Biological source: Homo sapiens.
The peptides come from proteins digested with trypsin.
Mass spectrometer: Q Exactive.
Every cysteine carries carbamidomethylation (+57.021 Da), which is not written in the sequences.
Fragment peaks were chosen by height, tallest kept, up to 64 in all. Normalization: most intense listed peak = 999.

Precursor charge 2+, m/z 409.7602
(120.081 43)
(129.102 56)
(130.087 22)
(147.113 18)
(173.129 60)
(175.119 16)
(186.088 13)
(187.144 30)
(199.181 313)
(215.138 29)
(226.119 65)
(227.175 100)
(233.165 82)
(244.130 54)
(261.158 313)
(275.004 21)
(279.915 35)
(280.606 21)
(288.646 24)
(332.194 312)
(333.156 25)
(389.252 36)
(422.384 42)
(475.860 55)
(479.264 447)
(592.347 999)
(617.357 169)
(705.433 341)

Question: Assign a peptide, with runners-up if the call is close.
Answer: LLLFANK [0.95]

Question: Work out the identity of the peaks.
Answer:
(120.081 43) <immonium F>
(129.102 56) <y1-H2O>
(130.087 22) <y1-NH3>
(147.113 18) <y1>
(173.129 60) <unknown>
(175.119 16) <unknown>
(186.088 13) <internal-AN>
(187.144 30) <unknown>
(199.181 313) <a2>
(215.138 29) <unknown>
(226.119 65) <unknown>
(227.175 100) <b2>
(233.165 82) <unknown>
(244.130 54) <y2-NH3>
(261.158 313) <y2>
(275.004 21) <unknown>
(279.915 35) <unknown>
(280.606 21) <unknown>
(288.646 24) <unknown>
(332.194 312) <y3>
(333.156 25) <internal-FAN>
(389.252 36) <unknown>
(422.384 42) <unknown>
(475.860 55) <unknown>
(479.264 447) <y4>
(592.347 999) <y5>
(617.357 169) <unknown>
(705.433 341) <y6>

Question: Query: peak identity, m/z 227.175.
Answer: The ion b2 accounts for m/z 227.175: the first 2 residues (LL), charge 1+.

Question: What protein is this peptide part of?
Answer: ADP-ribosylation factor 4 (ARF4, P18085), residues 121 to 127; the same sequence is also encoded elsewhere (other genes: 4).

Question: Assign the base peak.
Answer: m/z 592.347 corresponds to y5, i.e. the last 5 residues (LFANK), charge 1+.